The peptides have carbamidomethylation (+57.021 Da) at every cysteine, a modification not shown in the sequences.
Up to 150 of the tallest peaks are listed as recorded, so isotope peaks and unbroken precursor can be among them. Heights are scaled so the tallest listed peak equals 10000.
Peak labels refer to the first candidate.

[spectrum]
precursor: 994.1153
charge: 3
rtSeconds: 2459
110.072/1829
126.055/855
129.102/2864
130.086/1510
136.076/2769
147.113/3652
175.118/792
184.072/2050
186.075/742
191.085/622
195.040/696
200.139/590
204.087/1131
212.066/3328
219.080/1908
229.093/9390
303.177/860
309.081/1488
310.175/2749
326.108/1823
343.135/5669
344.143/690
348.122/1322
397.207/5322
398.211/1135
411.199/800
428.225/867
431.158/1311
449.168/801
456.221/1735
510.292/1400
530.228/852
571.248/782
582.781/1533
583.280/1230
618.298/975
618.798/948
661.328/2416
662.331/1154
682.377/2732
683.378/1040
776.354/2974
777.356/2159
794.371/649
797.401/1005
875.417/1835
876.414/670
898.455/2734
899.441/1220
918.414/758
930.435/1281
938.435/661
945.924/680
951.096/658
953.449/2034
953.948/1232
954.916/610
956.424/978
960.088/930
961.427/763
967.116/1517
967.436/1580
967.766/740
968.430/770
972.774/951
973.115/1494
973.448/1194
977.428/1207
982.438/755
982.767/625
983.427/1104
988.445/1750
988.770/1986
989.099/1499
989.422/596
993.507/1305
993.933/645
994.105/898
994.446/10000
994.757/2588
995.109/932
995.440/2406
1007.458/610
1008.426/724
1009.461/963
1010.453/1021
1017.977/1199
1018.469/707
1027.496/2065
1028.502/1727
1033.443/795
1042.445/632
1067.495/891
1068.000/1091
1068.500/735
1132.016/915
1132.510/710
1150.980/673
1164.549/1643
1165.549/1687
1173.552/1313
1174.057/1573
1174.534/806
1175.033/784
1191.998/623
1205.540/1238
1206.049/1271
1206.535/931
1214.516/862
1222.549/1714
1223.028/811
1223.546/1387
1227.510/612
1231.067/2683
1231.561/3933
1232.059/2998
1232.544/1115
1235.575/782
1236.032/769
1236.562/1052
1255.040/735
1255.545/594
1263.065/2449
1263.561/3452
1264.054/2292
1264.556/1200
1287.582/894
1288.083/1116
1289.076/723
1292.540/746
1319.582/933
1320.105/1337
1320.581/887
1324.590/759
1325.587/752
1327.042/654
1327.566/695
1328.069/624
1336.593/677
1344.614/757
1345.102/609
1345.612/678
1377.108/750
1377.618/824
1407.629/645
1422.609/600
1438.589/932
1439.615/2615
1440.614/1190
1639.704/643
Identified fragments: 147.113 -> y1; 310.175 -> y2; 397.207 -> y3; 510.292 -> y4; 682.377 -> y6; 797.401 -> y7; 898.455 -> y8; 1027.496 -> y9; 1164.549 -> y10; 582.781 -> y10++; 1235.575 -> y11; 618.298 -> y11++; 953.449 -> y17++; 1017.977 -> y18++; 1067.495 -> y19++; 1132.016 -> y20++; 1205.540 -> y21++; 1263.065 -> y22++; 1319.582 -> y23++; 229.093 -> b2; 343.135 -> b3; 456.221 -> b4; 571.248 -> b5; 977.428 -> b17++; 1236.032 -> b22++; 129.102 -> y1-H2O; 130.086 -> y1-NH3; 1010.453 -> y9-NH3; 1009.461 -> y18-NH3++; 1173.552 -> y21-CH4SO++; 212.066 -> b2-NH3; 326.108 -> b3-NH3; 1214.516 -> b10-NH3; 1033.443 -> b18-NH3++; 1191.998 -> b21-NH3++; 1227.510 -> b22-NH3++; 1327.566 -> b24-NH3++; 428.225 -> a4; 972.774 -> prec-CH4SO+++; 988.445 -> prec-NH3+++; 110.072 -> imm(H); 136.076 -> imm(Y); 398.211 -> y3 isotope; 583.280 -> y10++ isotope; 618.798 -> y11++ isotope; 683.378 -> y6 isotope; 953.948 -> y17++ isotope; 973.115 -> prec-CH4SO+++ isotope; 973.448 -> prec-CH4SO+++ 2nd isotope; 1028.502 -> y9 isotope; 1068.000 -> y19++ isotope; 1068.500 -> y19++ 2nd isotope; 1132.510 -> y20++ isotope; 1165.549 -> y10 isotope; 1174.057 -> y21-CH4SO++ isotope; 1206.049 -> y21++ isotope; 1263.561 -> y22++ isotope; 1264.054 -> y22++ 2nd isotope; 1264.556 -> y22++ 3rd isotope; 1328.069 -> b24-NH3++ isotope
Possible sequences:
- NNNIDM(+15.99)EVERPSNSEAHETDTAISYK: 99%
Modified residues: oxidation on M6
Molecular formula: C121H190N36O50S
Calculated monoisotopic mass: 2979.3152 Da
Precursor error: +3.0 ppm
Cleavages seen: 18 of 25
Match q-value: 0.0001
Organism: Homo sapiens
Neutral mass: 2979.324 Da
Stretches of unproven order: R10-E15, T21-A22

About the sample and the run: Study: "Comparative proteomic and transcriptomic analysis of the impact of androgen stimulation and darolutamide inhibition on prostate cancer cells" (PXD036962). The sample comes from Homo sapiens. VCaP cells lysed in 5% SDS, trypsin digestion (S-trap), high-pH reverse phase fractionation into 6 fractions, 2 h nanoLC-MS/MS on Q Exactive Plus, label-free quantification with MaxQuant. Sample details: strain: VCaP; material: prostate cancer cell line. The sample was digested using trypsin. Which instrument and fragmentation? Q Exactive Plus and HCD.